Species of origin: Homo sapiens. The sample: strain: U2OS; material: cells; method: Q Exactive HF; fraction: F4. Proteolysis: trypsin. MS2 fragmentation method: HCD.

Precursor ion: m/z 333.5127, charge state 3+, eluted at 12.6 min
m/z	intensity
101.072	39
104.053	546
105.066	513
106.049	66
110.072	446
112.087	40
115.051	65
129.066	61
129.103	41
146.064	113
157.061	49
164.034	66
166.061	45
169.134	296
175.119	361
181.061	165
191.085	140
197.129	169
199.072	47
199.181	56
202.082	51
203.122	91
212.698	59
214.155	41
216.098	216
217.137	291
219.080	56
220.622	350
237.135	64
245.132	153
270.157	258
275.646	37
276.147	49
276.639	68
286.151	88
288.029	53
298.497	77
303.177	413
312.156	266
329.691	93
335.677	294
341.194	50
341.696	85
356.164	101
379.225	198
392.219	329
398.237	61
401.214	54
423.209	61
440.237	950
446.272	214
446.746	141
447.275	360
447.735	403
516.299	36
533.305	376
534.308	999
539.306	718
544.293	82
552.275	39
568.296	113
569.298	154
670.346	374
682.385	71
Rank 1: SQLMVHQR (99%)
Calculated monoisotopic mass: 997.5127 Da; Intensity explained: 54%; Backbone bonds with an ion: 6 of 7; Protein match: Zinc finger protein 577 (ZNF577, Q9BSK1); Location: 227-234; Protein's organism: Homo sapiens; Measured neutral mass: 997.516 Da
Peak identities: imm(Q) at 101.072; imm(M) at 104.053; imm(H) at 110.072; imm(R-NH3) at 112.087; y1 at 175.119; b2-NH3 at 199.072; b2 at 216.098; int(LM-CO) at 217.137; y3++ at 220.622; int(VH) at 237.135; int(LM) at 245.132; y4++ at 270.157; y2-NH3 at 286.151; y2 at 303.177; b3-NH3 at 312.156; y5++ at 335.677; y6++ at 392.219; y3-NH3 at 423.209; y3 at 440.237; y7-NH3++ at 447.735; y4 at 539.306; y5 at 670.346